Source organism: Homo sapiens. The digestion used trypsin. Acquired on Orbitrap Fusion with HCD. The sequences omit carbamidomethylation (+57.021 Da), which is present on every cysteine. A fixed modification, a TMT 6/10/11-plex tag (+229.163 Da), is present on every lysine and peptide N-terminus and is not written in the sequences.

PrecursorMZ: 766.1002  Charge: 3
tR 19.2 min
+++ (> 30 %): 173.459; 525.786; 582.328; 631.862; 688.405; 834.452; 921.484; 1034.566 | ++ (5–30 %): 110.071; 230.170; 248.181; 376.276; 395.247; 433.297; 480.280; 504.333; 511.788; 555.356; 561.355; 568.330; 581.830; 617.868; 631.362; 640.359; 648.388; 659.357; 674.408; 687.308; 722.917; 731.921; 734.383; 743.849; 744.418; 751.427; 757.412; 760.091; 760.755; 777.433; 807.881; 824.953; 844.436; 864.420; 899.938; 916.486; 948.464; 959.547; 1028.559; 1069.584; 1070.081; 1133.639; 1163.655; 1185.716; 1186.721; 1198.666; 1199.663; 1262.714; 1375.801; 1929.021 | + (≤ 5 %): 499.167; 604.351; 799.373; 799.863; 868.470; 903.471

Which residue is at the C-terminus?
Lysine (K)

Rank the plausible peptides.
SKDTCIVISGESGAGK
Probability correct: 99%

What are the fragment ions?
- y1, 376.28
- y2, 433.30
- y3, 504.33
- y4, 561.36
- y5, 648.39
- y6, 777.43
- y7, 834.45
- y8, 921.48
- y9, 1034.57
- y10, 1133.64
- b3^2, 395.25
- b5^2, 525.79
- b6, 1163.66
- b6^2, 582.33
- b7, 1262.71
- b7^2, 631.86
- b8, 1375.80
- b8^2, 688.41
- b9^2, 731.92
- b11^2, 824.95
- b12^2, 868.47
- y5-NH3, 631.36
- y8-H2O, 903.47
- b9-H2O^2, 722.92
- b10-H2O^2, 751.43
- p-H2O^3, 760.09
- tag ion, 230.17